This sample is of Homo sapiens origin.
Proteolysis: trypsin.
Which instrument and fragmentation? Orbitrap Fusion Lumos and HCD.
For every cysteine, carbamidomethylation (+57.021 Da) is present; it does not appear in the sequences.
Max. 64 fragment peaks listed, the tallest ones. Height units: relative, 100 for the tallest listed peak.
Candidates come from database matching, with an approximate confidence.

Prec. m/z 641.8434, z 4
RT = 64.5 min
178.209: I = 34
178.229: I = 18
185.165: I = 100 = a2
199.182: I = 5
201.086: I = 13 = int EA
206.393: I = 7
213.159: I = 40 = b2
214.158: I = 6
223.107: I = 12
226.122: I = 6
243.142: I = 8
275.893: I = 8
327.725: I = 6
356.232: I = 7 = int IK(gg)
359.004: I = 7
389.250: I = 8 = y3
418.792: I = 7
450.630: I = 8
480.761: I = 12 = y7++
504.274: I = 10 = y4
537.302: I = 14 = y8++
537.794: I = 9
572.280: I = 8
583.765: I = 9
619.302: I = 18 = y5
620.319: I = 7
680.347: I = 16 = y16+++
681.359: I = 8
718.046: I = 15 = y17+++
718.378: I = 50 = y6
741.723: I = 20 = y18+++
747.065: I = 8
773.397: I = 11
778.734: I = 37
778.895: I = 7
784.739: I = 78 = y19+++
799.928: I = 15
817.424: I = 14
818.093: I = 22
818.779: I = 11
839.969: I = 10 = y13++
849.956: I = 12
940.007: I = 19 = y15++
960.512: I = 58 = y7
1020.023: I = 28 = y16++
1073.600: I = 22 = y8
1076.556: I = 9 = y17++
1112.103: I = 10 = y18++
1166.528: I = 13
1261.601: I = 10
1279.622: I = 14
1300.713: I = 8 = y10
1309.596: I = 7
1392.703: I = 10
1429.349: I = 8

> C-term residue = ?
K = lysine.

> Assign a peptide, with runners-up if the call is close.
LVEALCAEHQINLIK(gg)VDDNKK
Assignment confidence: confident